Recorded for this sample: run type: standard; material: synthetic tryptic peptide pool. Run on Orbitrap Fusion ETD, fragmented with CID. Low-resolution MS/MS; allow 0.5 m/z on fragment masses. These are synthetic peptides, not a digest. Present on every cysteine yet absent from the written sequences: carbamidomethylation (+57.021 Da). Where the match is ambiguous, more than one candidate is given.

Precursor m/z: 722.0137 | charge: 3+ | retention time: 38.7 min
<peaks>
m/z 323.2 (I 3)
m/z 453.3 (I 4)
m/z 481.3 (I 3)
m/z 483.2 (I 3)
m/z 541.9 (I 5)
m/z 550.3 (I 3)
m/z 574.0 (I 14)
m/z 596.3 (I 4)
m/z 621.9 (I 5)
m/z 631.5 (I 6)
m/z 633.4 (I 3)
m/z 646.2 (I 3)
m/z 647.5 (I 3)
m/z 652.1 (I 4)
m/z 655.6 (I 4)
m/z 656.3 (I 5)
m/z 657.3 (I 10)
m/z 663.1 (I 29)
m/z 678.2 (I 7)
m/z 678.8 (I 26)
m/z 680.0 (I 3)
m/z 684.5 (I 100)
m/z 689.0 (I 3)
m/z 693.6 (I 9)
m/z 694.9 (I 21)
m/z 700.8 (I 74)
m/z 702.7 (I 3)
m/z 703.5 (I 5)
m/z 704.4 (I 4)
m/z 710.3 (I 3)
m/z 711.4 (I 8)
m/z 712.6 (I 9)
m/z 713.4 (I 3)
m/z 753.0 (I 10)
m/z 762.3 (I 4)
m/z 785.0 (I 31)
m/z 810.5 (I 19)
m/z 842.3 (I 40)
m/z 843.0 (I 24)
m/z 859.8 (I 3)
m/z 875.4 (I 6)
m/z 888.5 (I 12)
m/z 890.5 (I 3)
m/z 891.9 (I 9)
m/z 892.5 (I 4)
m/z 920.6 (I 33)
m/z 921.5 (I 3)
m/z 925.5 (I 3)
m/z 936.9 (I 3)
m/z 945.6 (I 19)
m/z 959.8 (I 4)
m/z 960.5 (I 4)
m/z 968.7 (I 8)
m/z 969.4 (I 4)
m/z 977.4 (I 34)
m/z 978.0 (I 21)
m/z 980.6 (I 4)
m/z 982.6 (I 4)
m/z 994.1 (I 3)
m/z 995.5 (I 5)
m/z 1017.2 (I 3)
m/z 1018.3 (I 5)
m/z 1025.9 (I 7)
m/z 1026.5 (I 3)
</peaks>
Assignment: LPNGVDFCDM(ox)VGNVVRAER (firm, 99%)
Modified residues: oxidation on M10; Mass error: -0.4 ppm; Explained intensity: 40%; Bonds covered: 9 of 18; Measured neutral mass: 2163.019 Da; Order taken from the database: F7-C8, M10-E18
Identified fragments: b(5)+ 481.3, y(10)++ 574.0, b(6)+ 596.3, y(11)++ 631.5, y(18)+++ 684.5, y(12)++ or y(6)-H2O+ 711.4, y(13)++ 785.0, y(14)++ 842.3, y(15)++ 891.9, y(16)++ 920.6, y(17)++ 977.4, b(18)++ 995.5, b(9)+ 1018.3